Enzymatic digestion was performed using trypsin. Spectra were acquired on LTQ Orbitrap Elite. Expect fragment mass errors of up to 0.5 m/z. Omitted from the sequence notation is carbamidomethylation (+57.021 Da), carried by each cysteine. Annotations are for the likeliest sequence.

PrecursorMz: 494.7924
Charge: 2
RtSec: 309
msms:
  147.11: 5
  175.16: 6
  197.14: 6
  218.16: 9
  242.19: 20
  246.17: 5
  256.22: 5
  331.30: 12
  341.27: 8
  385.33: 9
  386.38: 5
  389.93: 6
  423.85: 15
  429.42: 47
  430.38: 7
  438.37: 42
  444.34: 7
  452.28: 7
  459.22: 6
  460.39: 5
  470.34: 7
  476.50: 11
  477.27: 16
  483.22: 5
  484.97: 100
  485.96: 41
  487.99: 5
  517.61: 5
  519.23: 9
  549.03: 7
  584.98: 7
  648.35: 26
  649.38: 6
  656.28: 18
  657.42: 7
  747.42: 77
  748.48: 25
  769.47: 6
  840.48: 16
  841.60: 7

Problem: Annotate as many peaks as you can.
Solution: y1 175.16, y3 331.30, y5 519.23, y6 648.35, y7 747.42, y8 2+ 438.37, b2 242.19, b3 341.27, b4 470.34, y8-H2O 2+ 429.42, b4-H2O 452.28, y6 M+1 649.38, y7 M+1 748.48

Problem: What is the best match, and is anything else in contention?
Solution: IKVESTVGR
Posterior probability: 0.99

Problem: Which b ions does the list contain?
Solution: b2, b3 and b4.